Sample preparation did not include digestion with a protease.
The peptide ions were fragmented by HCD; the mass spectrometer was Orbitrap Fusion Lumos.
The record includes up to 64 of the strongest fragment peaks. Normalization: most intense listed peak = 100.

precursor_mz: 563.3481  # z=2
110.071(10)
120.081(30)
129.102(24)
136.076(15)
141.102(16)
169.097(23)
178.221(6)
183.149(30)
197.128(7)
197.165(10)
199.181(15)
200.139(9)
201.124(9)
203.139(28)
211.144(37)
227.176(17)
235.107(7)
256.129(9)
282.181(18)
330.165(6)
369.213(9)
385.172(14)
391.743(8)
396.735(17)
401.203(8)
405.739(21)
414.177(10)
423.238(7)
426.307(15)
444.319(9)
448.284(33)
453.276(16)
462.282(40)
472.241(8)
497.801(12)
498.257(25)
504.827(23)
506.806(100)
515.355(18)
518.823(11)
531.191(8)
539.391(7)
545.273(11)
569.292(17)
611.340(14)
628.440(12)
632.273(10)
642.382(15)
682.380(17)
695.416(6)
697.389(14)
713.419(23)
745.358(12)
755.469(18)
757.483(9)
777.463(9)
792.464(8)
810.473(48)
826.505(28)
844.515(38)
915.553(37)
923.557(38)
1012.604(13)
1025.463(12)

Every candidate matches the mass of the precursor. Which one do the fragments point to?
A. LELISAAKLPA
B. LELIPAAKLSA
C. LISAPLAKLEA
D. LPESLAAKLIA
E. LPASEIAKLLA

Option E. Matched b and y ions stand at 4 for A, 3 for B, 4 for C, 14 for D and 20 for E.

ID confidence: very strong, 99%
Matched peaks: 203.139 y2, 444.319 y4, 515.355 y5, 628.440 y6, 757.483 y7, 844.515 y8, 915.553 y9, 1012.604 y10, 506.806 y10++, 211.144 b2, 282.181 b3, 369.213 b4, 498.257 b5, 611.340 b6, 682.380 b7, 810.473 b8, 405.739 b8++, 923.557 b9, 462.282 b9++, 518.823 b10++, 426.307 y4-H2O, 826.505 y8-H2O, 497.801 y10-H2O++, 792.464 b8-H2O, 396.735 b8-H2O++, 453.276 b9-H2O++, 183.149 a2, 141.102 internal PA-CO, 169.097 internal PA, 199.181 internal LL-CO, 200.139 internal AK, 227.176 internal LL, 256.129 internal PAS, 330.165 internal SEI, 385.172 internal PASE, 401.203 internal ASEI, 569.292 internal PASEIA